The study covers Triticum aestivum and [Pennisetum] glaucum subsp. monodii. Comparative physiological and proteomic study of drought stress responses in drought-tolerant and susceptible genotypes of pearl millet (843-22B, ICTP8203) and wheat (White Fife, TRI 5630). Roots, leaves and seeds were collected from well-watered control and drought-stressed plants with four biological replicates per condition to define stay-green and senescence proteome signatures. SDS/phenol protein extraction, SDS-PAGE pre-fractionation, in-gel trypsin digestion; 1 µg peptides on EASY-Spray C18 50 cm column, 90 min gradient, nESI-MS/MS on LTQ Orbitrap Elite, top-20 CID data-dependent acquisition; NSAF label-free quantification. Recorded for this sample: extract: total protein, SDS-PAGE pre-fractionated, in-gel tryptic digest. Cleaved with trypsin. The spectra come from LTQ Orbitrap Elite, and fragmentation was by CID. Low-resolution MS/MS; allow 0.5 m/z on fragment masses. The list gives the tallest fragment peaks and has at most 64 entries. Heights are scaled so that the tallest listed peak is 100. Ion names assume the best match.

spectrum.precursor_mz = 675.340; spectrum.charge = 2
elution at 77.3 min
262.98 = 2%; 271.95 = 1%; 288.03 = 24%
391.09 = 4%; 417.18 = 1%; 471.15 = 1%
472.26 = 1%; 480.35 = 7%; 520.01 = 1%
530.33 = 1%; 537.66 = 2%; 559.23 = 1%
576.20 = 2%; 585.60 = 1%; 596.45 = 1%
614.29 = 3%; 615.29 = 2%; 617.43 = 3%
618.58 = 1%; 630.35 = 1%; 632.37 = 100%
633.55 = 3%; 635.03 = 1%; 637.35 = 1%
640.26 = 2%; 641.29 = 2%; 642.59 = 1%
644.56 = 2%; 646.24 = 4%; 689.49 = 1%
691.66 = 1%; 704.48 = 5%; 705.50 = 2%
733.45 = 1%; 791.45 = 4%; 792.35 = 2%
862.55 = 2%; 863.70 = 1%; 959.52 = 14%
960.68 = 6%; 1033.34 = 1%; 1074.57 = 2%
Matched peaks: 288.03 [y2 +IR] | 617.43 [y5 +SLE] | 704.48 [y6 +S] | 791.45 [y7 +S] | 862.55 [y8 +A] | 959.52 [y9 +P] | 480.35 [y9 2+] | 537.66 [y10 2+ +D] | 391.09 [b4] | 646.24 [b7 +PAS] | 618.58 [y5 isotope] | 705.50 [y6 isotope] | 792.35 [y7 isotope] | 863.70 [y8 isotope] | 960.68 [y9 isotope]
Candidates:
- AGFDPASSSLEIR: confident, 99%
PTMs: none; Elemental formula: C58H92N16O21; Calculated monoisotopic mass: 1348.6623 Da; Intensity explained: 37%; Bonds covered: 7 of 12; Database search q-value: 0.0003; Protein match: pyridoxal kinase (LOC123119489, A0A3B6MJZ5); Residues: 325-337; Measured neutral mass: 1348.665 Da